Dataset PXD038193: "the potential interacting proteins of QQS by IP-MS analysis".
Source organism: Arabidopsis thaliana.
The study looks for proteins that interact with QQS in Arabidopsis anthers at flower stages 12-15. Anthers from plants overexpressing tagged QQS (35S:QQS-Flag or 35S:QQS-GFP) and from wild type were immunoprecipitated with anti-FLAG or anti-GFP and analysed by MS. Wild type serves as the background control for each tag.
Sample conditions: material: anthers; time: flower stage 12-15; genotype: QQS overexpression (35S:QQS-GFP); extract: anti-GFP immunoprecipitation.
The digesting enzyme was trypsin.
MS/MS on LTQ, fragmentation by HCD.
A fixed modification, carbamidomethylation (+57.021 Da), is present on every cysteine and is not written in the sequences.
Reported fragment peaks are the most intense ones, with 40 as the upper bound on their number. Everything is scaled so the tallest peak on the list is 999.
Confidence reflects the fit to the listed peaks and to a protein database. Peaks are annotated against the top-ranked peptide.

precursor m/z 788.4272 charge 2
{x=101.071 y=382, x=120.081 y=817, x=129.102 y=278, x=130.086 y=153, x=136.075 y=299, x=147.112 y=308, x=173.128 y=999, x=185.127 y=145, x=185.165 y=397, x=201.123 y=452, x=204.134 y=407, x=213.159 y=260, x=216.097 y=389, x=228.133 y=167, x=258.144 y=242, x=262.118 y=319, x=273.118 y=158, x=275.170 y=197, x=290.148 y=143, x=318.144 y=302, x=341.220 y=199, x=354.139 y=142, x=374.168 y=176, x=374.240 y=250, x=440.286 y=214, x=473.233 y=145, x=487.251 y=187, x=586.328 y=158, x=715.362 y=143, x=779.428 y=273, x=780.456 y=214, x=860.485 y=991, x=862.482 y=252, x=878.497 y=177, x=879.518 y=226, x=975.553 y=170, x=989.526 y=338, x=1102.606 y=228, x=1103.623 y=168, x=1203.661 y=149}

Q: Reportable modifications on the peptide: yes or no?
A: Yes, it is modified: oxidation on M11.

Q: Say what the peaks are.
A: imm(Q) 101.071, y1-H2O 129.102, y1-NH3 130.086, y1 147.112, y2 204.134, b2 216.097, internal-AVG 228.133, internal-QVI 341.220, b4 374.168, y4 374.240, parent-H2O²⁺ 779.428, y8 862.482, y9 975.553

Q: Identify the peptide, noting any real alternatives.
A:
#1 NTSAQVILDLM(+15.99)AVGK - probable, 85%
Probably co-isolated: SLGNTLEPFELVQK (2+), giving b2 201.123, b3 258.144, y2 275.170, b5 473.233, b7 715.362, y7 860.485, y8 989.526, y9 1102.606, y10 1203.661